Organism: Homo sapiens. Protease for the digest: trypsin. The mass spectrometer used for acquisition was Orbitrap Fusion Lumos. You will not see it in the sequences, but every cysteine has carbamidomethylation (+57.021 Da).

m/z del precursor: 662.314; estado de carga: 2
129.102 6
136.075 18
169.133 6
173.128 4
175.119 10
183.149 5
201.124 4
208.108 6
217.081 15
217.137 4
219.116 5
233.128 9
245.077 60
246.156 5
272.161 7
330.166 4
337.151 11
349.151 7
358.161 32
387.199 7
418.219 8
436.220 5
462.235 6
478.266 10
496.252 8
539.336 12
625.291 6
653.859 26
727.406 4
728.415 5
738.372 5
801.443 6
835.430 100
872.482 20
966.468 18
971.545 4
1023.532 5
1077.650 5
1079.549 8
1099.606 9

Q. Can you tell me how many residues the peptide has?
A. Number of residues: 11.

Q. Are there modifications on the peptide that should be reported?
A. No, there is none to report.

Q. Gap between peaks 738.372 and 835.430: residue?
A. A residue mass of 97.053, that of proline (P), matches the observed gap of 97.058.

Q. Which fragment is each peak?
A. y7 = 835.430; b2 = 245.077; b3 = 358.161; y8 = 966.468; Y immonium = 136.075; a2 = 217.081; y1 = 175.119; y7++ = 418.219; y9 = 1079.549; y4 = 496.252; y5 = 625.291; y6 = 738.372; a3 = 330.166

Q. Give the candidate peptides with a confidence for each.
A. DELMPLESAYR
Reliability: secure, 99%